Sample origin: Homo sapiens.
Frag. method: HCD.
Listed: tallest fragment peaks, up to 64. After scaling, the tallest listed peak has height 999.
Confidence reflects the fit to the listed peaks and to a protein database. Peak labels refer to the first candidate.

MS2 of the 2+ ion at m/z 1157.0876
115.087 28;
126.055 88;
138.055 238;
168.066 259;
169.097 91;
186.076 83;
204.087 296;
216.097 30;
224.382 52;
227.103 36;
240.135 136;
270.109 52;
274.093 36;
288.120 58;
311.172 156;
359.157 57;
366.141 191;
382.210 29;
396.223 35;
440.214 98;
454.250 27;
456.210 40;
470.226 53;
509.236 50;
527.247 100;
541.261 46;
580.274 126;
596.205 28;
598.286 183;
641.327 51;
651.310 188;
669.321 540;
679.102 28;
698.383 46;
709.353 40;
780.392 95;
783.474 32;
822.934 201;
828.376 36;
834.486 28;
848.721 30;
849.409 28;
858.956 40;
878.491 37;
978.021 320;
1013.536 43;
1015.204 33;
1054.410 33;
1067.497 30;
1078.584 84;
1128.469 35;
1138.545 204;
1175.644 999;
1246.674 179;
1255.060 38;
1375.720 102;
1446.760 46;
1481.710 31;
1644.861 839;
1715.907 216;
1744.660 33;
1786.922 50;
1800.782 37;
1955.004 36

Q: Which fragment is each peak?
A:
169.10	AP internal
227.10	y(2)-H2O
240.14	AAP internal
270.11	b(3)-H2O
288.12	b(3)
311.17	AAPA internal
359.16	b(4)
456.21	b(5)
470.23	PTAEA internal
509.24	b(6)-H2O
527.25	b(6)
580.27	b(7)-H2O
598.29	b(7)
641.33	a(8)
651.31	b(8)-H2O
669.32	b(8)
698.38	y(6)
822.93	y(16)++
849.41	b(10)-H2O
978.02	y(20)++
1013.54	y(21)++
1067.50	b(12)
1078.58	y(10)
1138.55	b(13)
1175.64	y(11)
1246.67	y(12)
1375.72	y(13)
1446.76	y(14)
1644.86	y(16)
1715.91	y(17)
1786.92	y(18)
1955.00	y(20)

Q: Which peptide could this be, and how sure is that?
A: ESAAPAAAPTAEAPPPSVVTRPEP (0.99)

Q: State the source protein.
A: Probable ATP-dependent RNA helicase DDX17 (DDX17, Q92841), residues 36 to 59.

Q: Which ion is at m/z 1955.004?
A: Peak at m/z 1955.004, assigned y(20): the last 20 residues (PAAAPTAEAPPPSVVTRPEP), charge 1+.

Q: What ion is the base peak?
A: At m/z 1175.644: y(11), corresponding to the last 11 residues (PPPSVVTRPEP), charge 1+.

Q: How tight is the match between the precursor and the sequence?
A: Theoretical m/z 1157.0897; mass error -1.8 ppm.